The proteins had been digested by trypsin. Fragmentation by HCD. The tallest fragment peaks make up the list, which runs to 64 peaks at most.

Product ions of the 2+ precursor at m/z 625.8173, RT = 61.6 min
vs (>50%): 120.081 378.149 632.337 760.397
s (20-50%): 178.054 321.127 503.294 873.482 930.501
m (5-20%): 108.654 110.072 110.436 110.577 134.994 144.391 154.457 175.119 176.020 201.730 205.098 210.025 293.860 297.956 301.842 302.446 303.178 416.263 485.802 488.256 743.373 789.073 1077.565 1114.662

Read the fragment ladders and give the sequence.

Converting the precursor at m/z 625.8173 (2+) to neutral mass gives 1249.620 Da.

From the C-terminus, the y series, with water plus one proton (19.018) as its origin:
y1 175.119: +156.101 = R
y2 303.178: +128.059 = Q
y3 416.263: +113.085 = L/I
y4 503.294: +87.031 = S
y5 632.337: +129.043 = E
y6 760.397: +128.060 = Q
y7 873.482: +113.085 = L/I
y8 930.501: +57.019 = G
y9 1077.565: +147.064 = F
From the last y ion up to MH+: 173.06 = M with the terminal +42.01

From the N-terminus, the b series, with one proton (1.007) as its origin:
b? 321.127: +320.120 = unidentified residues
b? 378.149: +57.022 = G

Result: [+42.0106]-MFGIQESIQR, 1249.613 Da (calculated). The mass differences alone cannot distinguish L from I.

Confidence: 99%
Interpreted peaks:
y1: 175.12
y2: 303.18
y3: 416.26
y4: 503.29
y5: 632.34
y6: 760.40
y7: 873.48
y8: 930.50
y9: 1077.57
b2: 321.13
b3: 378.15
y6-NH3: 743.37
int FG: 205.10
F immonium: 120.08